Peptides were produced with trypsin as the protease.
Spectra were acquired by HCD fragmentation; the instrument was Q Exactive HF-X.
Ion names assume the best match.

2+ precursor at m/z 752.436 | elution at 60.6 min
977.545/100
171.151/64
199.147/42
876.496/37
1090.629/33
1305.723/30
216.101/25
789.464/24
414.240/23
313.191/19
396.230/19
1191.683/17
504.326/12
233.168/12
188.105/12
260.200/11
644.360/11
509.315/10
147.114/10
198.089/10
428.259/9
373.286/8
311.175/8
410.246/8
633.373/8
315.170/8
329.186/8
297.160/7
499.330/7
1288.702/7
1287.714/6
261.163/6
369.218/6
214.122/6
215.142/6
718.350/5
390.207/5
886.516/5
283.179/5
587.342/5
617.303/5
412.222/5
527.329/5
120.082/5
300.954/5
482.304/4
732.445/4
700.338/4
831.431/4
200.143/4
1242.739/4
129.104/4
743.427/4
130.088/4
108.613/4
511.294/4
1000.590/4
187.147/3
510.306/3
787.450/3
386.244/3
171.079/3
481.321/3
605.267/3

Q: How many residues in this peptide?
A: Residues: 14.

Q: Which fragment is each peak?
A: y1 (147.114); y2 (260.200); y3 (373.286); y4 (504.326); y5 (633.373); y6 (732.445); y7 (789.464); y8 (876.496); y9 (977.545); y10 (1090.629); y11 (1191.683); y12 (1305.723); b2 (199.147); b3 (313.191); b4 (414.240); b5 (527.329); y1-H2O (129.104); y1-NH3 (130.088); y11-H2O 2+ (587.342); y12-H2O (1287.714); y12-NH3 (1288.702); y12-H2O 2+ (644.360); b4-H2O (396.230); b5-H2O (509.315); a2 (171.151); a4 (386.244); a5 (499.330); precursor-H2O 2+ (743.427); int(TL-CO) (187.147); int(NT-CO) (188.105); int(NT-H2O) (198.089); int(VN) (214.122); int(TL) (215.142); int(NT) (216.101); int(VNT-H2O) (297.160); int(NTL-H2O) (311.175); int(VNT) (315.170); int(NTL) (329.186); int(VNTL) (428.259)

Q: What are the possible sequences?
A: VVNTLTSGVEMLLK (99%)

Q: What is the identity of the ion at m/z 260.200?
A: Identity of m/z 260.200: y2 - the last 2 residues (LK), charge 1+.

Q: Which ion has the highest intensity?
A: The annotation at m/z 977.545 is y9, which stands for the last 9 residues (TSGVEMLLK), charge 1+.